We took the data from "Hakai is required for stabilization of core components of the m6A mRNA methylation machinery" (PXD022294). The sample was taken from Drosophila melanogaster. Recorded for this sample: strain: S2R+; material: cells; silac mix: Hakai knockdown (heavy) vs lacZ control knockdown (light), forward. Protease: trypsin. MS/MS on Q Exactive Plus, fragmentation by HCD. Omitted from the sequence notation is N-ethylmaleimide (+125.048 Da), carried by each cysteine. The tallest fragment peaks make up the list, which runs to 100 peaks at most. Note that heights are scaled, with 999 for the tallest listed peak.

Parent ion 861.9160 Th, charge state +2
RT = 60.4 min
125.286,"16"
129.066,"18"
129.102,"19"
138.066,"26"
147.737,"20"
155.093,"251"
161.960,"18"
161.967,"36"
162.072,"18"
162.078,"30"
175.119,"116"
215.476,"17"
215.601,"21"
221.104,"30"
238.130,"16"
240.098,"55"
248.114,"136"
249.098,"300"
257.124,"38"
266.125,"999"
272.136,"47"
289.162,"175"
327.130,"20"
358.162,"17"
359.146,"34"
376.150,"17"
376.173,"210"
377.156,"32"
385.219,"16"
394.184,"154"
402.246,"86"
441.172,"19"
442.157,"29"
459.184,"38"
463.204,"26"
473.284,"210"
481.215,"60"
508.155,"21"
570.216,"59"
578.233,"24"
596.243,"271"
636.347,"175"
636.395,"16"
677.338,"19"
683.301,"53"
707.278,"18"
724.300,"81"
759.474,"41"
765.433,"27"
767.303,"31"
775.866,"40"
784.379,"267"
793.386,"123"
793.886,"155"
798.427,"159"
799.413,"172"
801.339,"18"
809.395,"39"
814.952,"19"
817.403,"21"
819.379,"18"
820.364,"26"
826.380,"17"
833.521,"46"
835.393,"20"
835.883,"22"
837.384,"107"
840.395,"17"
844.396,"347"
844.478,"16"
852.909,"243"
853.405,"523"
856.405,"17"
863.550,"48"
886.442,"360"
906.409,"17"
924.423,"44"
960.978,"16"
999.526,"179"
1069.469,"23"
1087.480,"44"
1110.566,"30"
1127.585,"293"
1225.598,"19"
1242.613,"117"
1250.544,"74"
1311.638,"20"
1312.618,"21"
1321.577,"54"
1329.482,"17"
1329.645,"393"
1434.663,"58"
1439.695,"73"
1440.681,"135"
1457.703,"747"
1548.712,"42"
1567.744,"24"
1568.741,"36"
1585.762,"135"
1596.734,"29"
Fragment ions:
- b2, 266.125
- y12, 1457.703
- prec-NH3++, 853.405
- y11, 1329.645
- y7, 886.442
- b2-NH3, 249.098
- y9, 1127.585
- b5, 596.243
- y13-H2O++, 784.379
- prec-H2O++, 852.909
- y4, 473.284
- b3-H2O, 376.173
- y8, 999.526
- y5, 636.347
- y2, 289.162
- y6, 799.413
- y13++ M+1, 793.886
- b3, 394.184
- b2-H2O, 248.114
- y12-NH3, 1440.681
- y13, 1585.762
- y13++, 793.386
- y10, 1242.613
- y1, 175.119
- b7, 837.384
- y3, 402.246
- b6, 724.300
- b10, 1250.544
- y12-H2O, 1439.695
- b4, 481.215
- b12, 1434.663
- b11, 1321.577
- y2-NH3, 272.136
- b9, 1087.480
- b8, 924.423
- b13, 1548.712
- a7, 809.395
- int QQSD, 459.184
- int QQ, 257.124
- y13-NH3, 1568.741
- b3-NH3, 377.156
- y9-NH3, 1110.566
- b7-NH3, 820.364
- b4-H2O, 463.204
- b5-H2O, 578.233
- y13-H2O, 1567.744
- b9-H2O, 1069.469
- y11-NH3, 1312.618
- y11-H2O, 1311.638
- b6-NH3, 707.278
- b7-H2O, 819.379
- b8-H2O, 906.409
- a2, 238.130
- y3-NH3, 385.219
Putative peptide: HQQSDQLSYYAINR (prob. 99%)
Formula: C74H111N23O25; Precursor error: +3.1 ppm; Explained intensity: 81%; Backbone bonds with an ion: 13 of 13; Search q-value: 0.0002; Organism: Drosophila melanogaster; Measured neutral mass: 1721.817 Da; Residues the ladder does not order: none